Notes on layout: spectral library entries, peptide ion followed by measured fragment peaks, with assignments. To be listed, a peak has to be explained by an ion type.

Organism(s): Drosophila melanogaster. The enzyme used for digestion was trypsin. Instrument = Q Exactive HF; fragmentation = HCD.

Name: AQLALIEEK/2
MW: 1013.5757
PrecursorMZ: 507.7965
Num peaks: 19
84.081 7 imm. K-NH3
86.097 68 imm. L/I
101.072 17 imm. Q
129.103 16 y1-H2O
130.087 7 y1-NH3
147.113 20 y1
183.076 55 b2-NH3
185.128 15 int LA
200.103 100 b2
276.155 25 y2
298.213 23 int LAL
313.190 11 b3
387.187 30 y3-H2O
405.198 17 y3
463.273 13 y8-H2O++
518.285 18 y4
631.368 16 y5
702.404 39 y6
815.488 45 y7
Confidence: 99%